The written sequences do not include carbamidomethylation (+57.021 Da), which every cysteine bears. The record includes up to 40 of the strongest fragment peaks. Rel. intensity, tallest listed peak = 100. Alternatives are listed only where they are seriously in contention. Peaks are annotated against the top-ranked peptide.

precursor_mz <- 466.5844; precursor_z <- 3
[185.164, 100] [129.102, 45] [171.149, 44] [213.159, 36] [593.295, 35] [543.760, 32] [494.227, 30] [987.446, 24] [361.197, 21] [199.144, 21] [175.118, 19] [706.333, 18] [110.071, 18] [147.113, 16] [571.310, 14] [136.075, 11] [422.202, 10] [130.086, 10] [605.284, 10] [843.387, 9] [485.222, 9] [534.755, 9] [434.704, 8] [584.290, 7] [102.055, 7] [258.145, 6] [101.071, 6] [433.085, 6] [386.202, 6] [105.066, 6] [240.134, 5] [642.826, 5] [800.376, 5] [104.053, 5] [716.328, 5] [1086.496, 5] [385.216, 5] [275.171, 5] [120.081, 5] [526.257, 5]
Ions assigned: 147.113 [y1] | 275.171 [y2] | 605.284 [y5] | 706.333 [y6] | 843.387 [y7] | 422.202 [y7++] | 987.446 [y9] | 494.227 [y9++] | 543.760 [y10++] | 593.295 [y11++] | 642.826 [y12++] | 213.159 [b2] | 129.102 [y1-H2O] | 130.086 [y1-NH3] | 258.145 [y2-NH3] | 385.216 [y3-H2O] | 386.202 [y3-NH3] | 485.222 [y9-H2O++] | 534.755 [y10-H2O++] | 584.290 [y11-H2O++] | 185.164 [a2] | 171.149 [internal VV-CO] | 199.144 [internal VV] | 101.071 [imm. Q] | 110.071 [imm. H]
Sequence: LVVVGSHTSDQQK
Match confidence: very high, 99%
Close rivals: none close
Formula: C59H100N18O21
Error: +0.2 ppm
Matched intensity: 80%
Cleavages seen: 9 of 12
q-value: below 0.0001
Observed mass: 1396.731 Da

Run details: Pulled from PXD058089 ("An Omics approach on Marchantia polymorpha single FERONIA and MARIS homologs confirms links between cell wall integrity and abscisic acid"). Species sampled: Marchantia polymorpha. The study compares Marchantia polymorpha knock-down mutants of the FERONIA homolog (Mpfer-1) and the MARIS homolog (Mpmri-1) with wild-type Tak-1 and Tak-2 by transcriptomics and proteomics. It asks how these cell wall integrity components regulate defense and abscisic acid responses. Sample details: run type: fraction series; material: thallus with rhizoids; pooled conditions: Tak-1, Tak-2, Mpfer-1, Mpmri-1; extract: strong cation exchange fractionation; fraction: SCX fraction 8. Protease: trypsin. Spectra were acquired by HCD fragmentation; the instrument was Q Exactive Plus.